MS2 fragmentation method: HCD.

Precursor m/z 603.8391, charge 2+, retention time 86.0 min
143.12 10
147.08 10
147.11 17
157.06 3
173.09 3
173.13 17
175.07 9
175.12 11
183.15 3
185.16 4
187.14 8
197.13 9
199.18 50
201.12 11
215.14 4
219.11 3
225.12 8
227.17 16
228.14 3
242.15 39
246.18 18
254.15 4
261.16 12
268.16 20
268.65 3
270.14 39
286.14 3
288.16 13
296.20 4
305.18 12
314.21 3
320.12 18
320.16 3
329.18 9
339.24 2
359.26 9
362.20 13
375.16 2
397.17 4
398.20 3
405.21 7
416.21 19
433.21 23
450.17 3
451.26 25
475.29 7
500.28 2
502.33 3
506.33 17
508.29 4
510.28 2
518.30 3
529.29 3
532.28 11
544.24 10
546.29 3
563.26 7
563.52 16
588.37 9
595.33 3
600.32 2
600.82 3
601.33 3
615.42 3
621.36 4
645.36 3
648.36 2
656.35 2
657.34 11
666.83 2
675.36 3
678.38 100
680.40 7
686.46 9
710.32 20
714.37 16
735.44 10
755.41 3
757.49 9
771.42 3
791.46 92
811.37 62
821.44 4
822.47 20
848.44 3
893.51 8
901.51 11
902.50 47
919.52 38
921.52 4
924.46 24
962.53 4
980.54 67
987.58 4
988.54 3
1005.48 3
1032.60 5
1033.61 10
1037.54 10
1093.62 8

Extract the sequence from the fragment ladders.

Precursor m/z 603.8391 at 2+ works out to 1205.664 Da neutral mass.

y ladder (C-terminus first), start = water + proton (19.018):
y1 147.11: +128.09 = K
y2 246.18: +99.07 = V
y3 359.26: +113.08 = L/I
y4 506.33: +147.07 = F
y5 621.36: +115.03 = D
y6 678.38: +57.02 = G
y7 791.46: +113.08 = L/I
y8 919.52: +128.06 = Q
y9 1032.60: +113.08 = L/I
From the final y ion to the whole peptide (MH+): 174.07 = tentatively S + S

b series, N-terminal end first, starting from the mass of a proton (1.007):
b2 175.07: +174.06 = tentatively S + S
b3 288.16: +113.09 = L/I
b4 416.21: +128.05 = Q
b5 529.29: +113.08 = L/I

Combined: [gap 174.06]LQLGDFLVK. These steps give only the mass of each gap. Read L as L or I.

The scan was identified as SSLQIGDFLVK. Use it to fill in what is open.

174.06 Da is SS, whose residues add up to 174.064.
The peptide's calculated mass is 1205.666 Da.

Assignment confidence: very strong, 99%
Ion assignments:
- 147.11: y1
- 246.18: y2
- 359.26: y3
- 506.33: y4
- 621.36: y5
- 678.38: y6
- 791.46: y7
- 919.52: y8
- 1032.60: y9
- 175.07: b2
- 288.16: b3
- 416.21: b4
- 529.29: b5
- 901.51: y8-H2O
- 902.50: y8-NH3
- 451.26: y8-H2O^2
- 508.29: y9-NH3^2
- 157.06: b2-H2O
- 270.14: b3-H2O
- 398.20: b4-H2O
- 147.08: a2
- 595.33: precursor-NH3^2
- 286.14: IGD internal
- 320.12: GDF internal
- 329.18: SLQ internal
- 433.21: IGDF internal